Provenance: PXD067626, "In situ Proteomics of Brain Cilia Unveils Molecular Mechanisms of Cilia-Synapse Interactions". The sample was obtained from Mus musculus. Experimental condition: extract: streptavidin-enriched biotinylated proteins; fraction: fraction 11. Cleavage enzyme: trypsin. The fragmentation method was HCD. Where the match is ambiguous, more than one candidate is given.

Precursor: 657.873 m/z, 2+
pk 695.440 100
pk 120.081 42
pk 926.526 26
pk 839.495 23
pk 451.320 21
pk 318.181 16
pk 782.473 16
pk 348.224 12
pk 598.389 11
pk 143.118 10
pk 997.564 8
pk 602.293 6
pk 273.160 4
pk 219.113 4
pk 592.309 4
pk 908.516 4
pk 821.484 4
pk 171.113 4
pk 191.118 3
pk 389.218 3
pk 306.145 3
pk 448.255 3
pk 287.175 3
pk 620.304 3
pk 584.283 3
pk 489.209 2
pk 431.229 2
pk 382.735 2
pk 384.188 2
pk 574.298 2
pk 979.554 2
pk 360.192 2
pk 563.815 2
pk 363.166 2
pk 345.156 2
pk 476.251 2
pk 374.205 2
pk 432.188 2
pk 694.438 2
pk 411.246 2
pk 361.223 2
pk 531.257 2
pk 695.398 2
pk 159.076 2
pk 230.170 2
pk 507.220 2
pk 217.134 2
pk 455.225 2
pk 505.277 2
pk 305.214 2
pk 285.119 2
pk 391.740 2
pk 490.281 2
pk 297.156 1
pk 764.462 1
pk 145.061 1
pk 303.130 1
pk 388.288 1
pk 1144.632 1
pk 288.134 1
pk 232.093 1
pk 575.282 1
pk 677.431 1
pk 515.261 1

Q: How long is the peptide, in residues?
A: 10 residues.

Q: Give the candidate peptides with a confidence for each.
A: GIFASGSPFK[+304.2071]
Match confidence: secure, 99%
Not ruled out: none

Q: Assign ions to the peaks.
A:
695.440: y3
120.081: Imm-F
926.526: y6
839.495: y5
451.320: y1
318.181: b3
782.473: y4
598.389: y2
143.118: a2
997.564: y7
602.293: b7-H2O
219.113: internal FA
592.309: a7
908.516: y6-H2O
821.484: y5-H2O
171.113: b2
191.118: internal FA-CO
389.218: b4
306.145: internal FAS
448.255: a5
620.304: b7
979.554: y7-H2O
563.815: y8-H2O 2+
363.166: internal FASG
476.251: b5
411.246: y5-H2O 2+
361.223: a4
159.076: internal AS
305.214: intact tag
490.281: y7-H2O 2+
764.462: y4-H2O
145.061: internal SG
303.130: internal ASGS
1144.632: y8
288.134: internal FAS-H2O
232.093: internal SGS
677.431: y3-H2O
515.261: b6-H2O